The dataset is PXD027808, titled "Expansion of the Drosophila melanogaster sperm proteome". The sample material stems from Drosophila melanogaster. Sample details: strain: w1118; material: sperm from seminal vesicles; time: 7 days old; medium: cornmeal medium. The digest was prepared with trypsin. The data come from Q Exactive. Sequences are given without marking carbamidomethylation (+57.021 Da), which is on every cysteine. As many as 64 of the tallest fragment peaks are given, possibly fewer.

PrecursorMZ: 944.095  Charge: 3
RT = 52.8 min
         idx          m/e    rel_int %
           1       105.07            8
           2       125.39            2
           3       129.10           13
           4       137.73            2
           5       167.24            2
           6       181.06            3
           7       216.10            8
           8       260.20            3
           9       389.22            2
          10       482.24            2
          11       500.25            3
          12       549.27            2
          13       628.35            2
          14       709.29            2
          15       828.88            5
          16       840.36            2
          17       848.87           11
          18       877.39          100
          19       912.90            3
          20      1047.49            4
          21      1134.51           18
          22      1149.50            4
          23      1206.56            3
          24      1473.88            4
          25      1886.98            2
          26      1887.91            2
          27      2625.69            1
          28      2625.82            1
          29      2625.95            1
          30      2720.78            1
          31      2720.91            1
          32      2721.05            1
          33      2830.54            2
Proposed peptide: SQGGGIKPYNM[Oxidation]M[Oxidation]TNNASGIPACCELK, probability 0.90
Modifications: oxidation on M11 and oxidation on M12
Chemical formula: C115H188N34O41S4
Theoretical neutral mass: 2829.2554 Da
Intensity explained: 78%
Backbone bonds with an ion: 9 of 25
Source protein: GH11706p (Dmel\CG14355, Q9VFM5)
Observed mass: 2829.263 Da
Labelled peaks: y2 (260.20), y4 (549.27), y5 (709.29), y7 (877.39), y9 (1047.49), y10 (1134.51), b2 (216.10), b6 (500.25), b7 (628.35), b16++ (848.87), y1-H2O (129.10), b6-H2O (482.24), b16-NH3++ (840.36), int KPY (389.22)